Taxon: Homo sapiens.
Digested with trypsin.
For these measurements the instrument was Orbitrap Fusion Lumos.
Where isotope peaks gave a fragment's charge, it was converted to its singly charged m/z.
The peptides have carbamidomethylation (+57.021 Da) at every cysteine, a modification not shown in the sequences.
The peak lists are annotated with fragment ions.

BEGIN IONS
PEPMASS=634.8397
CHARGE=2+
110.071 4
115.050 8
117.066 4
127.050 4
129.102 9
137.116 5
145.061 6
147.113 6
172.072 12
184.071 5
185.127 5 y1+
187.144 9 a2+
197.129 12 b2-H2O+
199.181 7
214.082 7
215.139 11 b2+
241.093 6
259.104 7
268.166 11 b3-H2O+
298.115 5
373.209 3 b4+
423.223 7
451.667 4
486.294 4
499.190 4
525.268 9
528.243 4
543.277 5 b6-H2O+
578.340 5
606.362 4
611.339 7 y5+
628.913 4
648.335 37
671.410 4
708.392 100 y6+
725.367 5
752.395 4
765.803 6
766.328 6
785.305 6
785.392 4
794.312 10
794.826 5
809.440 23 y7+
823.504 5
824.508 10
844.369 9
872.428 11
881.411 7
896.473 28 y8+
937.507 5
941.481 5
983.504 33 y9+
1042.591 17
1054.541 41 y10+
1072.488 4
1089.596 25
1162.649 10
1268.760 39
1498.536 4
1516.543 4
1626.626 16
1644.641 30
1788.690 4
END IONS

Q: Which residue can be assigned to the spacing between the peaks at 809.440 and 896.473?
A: Taking the difference yields 87.033, in agreement with serine (S), residue mass 87.032.

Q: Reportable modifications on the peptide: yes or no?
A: Yes, the peptide is modified: a heavy SILAC label on R12.

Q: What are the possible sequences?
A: LTASSTPPTLDR(+10.01) - 0.99

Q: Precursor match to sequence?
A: The error is +0.1 ppm relative to the theoretical m/z of 634.8397.

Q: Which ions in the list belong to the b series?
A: b2 and b4.

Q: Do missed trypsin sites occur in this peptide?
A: No, none.